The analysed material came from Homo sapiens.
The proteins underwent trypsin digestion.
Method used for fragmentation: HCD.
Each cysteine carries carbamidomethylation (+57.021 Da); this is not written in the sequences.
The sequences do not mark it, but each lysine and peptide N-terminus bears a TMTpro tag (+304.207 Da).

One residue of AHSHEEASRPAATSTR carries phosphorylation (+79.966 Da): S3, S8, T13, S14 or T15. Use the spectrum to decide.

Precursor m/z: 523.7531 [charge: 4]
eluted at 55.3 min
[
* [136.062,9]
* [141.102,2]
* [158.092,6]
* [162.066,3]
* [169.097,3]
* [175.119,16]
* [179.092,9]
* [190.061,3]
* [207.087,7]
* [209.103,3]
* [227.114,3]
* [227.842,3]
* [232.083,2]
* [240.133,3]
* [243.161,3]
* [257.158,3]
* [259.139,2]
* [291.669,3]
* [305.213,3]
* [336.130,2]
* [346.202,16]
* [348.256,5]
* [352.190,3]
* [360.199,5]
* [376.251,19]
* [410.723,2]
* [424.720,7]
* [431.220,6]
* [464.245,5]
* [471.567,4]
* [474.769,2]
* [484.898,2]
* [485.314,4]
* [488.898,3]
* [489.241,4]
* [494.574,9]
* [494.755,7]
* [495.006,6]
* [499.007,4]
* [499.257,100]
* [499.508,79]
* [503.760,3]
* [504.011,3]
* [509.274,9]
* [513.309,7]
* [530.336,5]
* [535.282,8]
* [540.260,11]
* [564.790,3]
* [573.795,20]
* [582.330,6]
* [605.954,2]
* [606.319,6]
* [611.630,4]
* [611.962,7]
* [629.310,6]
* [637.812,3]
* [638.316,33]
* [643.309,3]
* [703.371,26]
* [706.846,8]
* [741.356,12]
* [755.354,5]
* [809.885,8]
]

The modification resides on S3; written in full, AHS(ph)HEEASRPAATSTR. y10++ at 509.274, y11++ at 573.795 and y12++ at 638.316 can be explained by S3 but not by S8. Take y11++ at 573.795, y12++ at 638.316 and y7 at 703.371: this evidence fits S3 and not T13. Placement on S3 fits y11++ at 573.795, y12++ at 638.316 and y7 at 703.371; placement on S14 does not.

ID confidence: near certain, 99%
Matched peaks:
* 499.257 = prec-H3PO4++++
* 499.508 = prec-H3PO4++++ isotope
* 638.316 = y12++
* 703.371 = y7
* 573.795 = y11++
* 376.251 = b1
* 175.119 = y1
* 741.356 = y14-H3PO4++
* 509.274 = y10++
* 706.846 = y13++
* 535.282 = y5
* 809.885 = y15-H3PO4++
* 424.720 = b5-H3PO4++
* 513.309 = b2
* 582.330 = b3-H3PO4
* 629.310 = y12-H2O++
* 606.319 = y6
* 158.092 = y1-NH3
* 464.245 = y4
* 360.199 = b4-H3PO4++
* 348.256 = a1
* 485.314 = a2
* 471.567 = y13+++
* 489.241 = b6-H3PO4++
* 257.158 = b2++
* 305.213 = intact tag
* 564.790 = y11-H2O++
* 169.097 = PA internal
* 352.190 = y7++
* 291.669 = b3-H3PO4++
* 240.133 = PAA internal
* 141.102 = PA-CO internal
* 259.139 = y2-NH3